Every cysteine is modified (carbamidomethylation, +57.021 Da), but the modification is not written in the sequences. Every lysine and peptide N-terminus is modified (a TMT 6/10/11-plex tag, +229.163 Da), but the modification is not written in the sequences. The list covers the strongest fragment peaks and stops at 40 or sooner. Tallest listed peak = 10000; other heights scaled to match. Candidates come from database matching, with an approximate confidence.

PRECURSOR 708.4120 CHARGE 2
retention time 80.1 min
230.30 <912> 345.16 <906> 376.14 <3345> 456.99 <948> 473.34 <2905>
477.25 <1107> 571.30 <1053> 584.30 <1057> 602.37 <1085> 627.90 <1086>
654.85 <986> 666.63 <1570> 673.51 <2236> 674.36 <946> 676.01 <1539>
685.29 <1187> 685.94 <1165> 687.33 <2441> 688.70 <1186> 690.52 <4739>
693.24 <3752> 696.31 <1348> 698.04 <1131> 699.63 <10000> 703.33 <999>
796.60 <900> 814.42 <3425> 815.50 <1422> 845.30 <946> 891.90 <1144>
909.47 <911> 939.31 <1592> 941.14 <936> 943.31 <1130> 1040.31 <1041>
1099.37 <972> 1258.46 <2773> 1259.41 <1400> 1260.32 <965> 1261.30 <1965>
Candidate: DLLQDEPK (high)
Modifications: only the fixed ones; Intensity explained: 38%; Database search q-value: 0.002; Precursor neutral mass: 1414.809 Da
What each peak is: 699.63 = precursor-H2O++ | 814.42 = b5+ | 376.14 = y1+ | 473.34 = y2+ | 815.50 = b5+ isotope | 943.31 = b6+ | 602.37 = y3+ | 584.30 = y3-H2O+ | 571.30 = b3+ | 845.30 = y5+ | 345.16 = b1+

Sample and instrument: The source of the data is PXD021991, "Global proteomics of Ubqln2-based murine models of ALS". Species in the dataset: Homo sapiens and Mus musculus. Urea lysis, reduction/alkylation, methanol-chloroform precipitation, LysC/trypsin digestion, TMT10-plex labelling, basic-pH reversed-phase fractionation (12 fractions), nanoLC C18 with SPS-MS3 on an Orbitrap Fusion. The enzyme used for digestion was trypsin. The data were collected using CID fragmentation. Fragment masses are of low resolution, good to about 0.5 m/z.